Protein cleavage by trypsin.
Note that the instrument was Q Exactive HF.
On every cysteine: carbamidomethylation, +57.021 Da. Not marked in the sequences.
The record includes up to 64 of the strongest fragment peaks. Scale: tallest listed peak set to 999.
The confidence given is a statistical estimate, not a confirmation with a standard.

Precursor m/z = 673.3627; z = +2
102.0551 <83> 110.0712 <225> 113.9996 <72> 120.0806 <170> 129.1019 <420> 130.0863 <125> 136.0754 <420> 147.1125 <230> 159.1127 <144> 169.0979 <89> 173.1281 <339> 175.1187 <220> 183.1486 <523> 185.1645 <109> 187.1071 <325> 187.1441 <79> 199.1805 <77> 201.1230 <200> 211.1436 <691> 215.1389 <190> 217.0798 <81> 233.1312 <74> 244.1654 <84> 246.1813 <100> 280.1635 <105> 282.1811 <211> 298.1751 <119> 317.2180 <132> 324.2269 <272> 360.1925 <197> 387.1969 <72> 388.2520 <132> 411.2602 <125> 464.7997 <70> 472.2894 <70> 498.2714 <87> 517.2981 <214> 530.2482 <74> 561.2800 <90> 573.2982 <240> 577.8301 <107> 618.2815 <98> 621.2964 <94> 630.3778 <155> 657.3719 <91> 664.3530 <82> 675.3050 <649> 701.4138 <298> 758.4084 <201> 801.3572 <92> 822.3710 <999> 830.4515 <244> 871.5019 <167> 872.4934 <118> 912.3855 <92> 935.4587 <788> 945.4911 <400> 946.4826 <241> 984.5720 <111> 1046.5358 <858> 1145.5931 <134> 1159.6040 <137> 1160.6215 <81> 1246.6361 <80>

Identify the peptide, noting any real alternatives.
VSITDEAIEAAVK, 0.99

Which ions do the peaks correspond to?
147.1125 y1 +K; 246.1813 y2 +V; 317.2180 y3 +A; 388.2520 y4 +A; 517.2981 y5 +E; 630.3778 y6 +I; 701.4138 y7 +A; 830.4515 y8 +E; 945.4911 y9 +D; 1046.5358 y10 +T; 1159.6040 y11 +I; 1246.6361 y12 +S; 187.1071 b2 +VS; 129.1019 y1-18; 130.0863 y1-17; 169.0979 b2-18; 282.1811 b3-18; 159.1127 a2; 664.3530 prec-18(2+); 102.0551 imm E
Probable second peptide in the scan: LVM[Oxidation]LLTNAPSIR (2+), giving 175.1187 y1; 360.1925 b3; 472.2894 y4; 758.4084 y7; 871.5019 y8; 872.4934 b8